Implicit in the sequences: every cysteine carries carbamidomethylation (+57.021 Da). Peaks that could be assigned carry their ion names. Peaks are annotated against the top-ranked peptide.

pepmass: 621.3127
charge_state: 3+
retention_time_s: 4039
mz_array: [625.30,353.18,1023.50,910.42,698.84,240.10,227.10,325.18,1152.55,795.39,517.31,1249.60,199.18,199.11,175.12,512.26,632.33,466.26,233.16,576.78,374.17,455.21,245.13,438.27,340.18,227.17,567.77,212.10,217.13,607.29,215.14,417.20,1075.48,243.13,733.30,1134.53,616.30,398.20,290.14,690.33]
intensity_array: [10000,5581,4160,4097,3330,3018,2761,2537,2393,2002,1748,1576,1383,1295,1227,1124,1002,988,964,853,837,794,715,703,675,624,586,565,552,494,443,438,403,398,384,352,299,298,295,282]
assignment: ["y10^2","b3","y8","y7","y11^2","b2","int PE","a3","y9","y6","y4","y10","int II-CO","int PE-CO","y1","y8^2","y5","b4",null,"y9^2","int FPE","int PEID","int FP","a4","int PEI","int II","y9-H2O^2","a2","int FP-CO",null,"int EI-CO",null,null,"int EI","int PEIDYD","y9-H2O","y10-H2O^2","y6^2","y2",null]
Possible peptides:
1. [Glu->pyro-Glu]-EQIIFPEIDYDKVDR - 75%
Neutral mass: 1860.916 Da

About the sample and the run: Digestion protease: trypsin. Acquisition details: instrument Orbitrap Fusion Lumos, fragmentation HCD.